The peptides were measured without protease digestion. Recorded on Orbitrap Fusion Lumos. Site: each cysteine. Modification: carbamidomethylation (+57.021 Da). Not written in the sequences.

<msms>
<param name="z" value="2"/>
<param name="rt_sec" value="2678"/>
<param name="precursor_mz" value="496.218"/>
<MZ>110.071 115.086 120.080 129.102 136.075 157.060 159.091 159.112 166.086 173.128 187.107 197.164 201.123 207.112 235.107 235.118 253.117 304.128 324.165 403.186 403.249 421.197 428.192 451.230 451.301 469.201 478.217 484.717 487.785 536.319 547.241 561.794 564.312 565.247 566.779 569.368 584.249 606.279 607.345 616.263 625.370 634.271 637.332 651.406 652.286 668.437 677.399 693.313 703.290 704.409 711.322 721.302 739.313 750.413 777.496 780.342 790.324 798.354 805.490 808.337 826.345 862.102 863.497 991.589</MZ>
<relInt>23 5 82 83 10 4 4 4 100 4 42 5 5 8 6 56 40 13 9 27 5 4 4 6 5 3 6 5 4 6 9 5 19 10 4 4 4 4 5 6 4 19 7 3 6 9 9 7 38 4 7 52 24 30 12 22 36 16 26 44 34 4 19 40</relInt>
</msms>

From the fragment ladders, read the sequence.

Precursor: m/z 496.218; charge: 2+; neutral mass: 990.421 Da.

b series, reading in from the N-terminus, initial value a proton (1.007):
b2 235.118: +234.111 = a gap, perhaps A + Y, or F + S, or H + P
b3 421.197: +186.079 = W
b4 478.217: +57.020 = G
b5 565.247: +87.030 = S
b6 652.286: +87.039 = S
b7 739.313: +87.027 = S
b8 826.345: +87.032 = S
From the last b ion to the whole peptide (MH+ - H2O): 147.07 = F

Reading, N- to C-terminus: (234.111 Da)WGSSSSF (unresolved stretches are given as masses).

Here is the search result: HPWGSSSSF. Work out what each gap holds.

HP weighs 234.112, for the gap of 234.111.
The whole peptide comes to 990.420 Da, against 990.421 measured.

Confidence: confident, 99%
Peak identities: 110.07 -> imm(H), 120.08 -> imm(F), 159.09 -> imm(W), 166.09 -> y1, 235.11 -> y2-18, 235.12 -> b2, 253.12 -> y2, 403.19 -> b3-18, 421.20 -> b3, 428.19 -> internal PWGS, 478.22 -> b4, 547.24 -> b5-18, 565.25 -> b5, 634.27 -> b6-18, 652.29 -> b6, 711.32 -> a7, 721.30 -> b7-18, 739.31 -> b7, 798.35 -> a8, 808.34 -> b8-18, 826.35 -> b8
Likely interfering peptide: KLLDVVHPA/2 at m/z 496.30, with 187.11 -> y2, 324.17 -> y3, 569.37 -> b5, 637.33 -> y6, 668.44 -> b6, 750.41 -> y7, 805.49 -> b7, 863.50 -> y8